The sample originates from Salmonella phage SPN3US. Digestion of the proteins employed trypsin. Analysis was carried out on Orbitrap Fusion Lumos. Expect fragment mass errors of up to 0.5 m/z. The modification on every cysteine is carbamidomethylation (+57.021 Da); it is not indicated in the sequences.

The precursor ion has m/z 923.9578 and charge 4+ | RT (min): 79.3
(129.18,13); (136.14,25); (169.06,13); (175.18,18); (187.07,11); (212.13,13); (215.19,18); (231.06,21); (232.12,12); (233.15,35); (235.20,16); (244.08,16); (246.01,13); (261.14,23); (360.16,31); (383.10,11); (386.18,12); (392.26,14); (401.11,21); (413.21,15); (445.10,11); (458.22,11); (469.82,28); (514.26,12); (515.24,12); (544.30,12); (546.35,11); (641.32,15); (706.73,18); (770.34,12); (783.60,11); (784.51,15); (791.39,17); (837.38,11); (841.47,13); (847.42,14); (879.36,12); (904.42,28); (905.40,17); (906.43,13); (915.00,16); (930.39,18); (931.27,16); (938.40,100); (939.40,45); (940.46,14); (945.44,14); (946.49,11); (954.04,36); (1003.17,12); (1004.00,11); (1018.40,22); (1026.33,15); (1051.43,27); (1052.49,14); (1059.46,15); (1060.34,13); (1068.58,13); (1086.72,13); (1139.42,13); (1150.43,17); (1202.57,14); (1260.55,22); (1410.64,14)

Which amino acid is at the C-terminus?
Arginine, symbol R.

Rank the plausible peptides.
1. YVEVHRPLSPEEEQNVQTM[+15.9949]PYVLPAEFTAFR [firm]

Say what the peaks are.
  175.18 y1
  641.32 y5
  770.34 y6
  841.47 y7
  938.40 y8
  469.82 y8++
  1051.43 y9
  1150.43 y10
  1410.64 y12
  392.26 b3
  784.51 b6
  783.60 b13++
  847.42 b14++
  904.42 b15++
  954.04 b16++
  1068.58 b18++
  1059.46 b18-H2O++
  235.20 a2
  1018.40 b17++ or b26+++
  939.40 y8 M+1
  1052.49 y9 M+1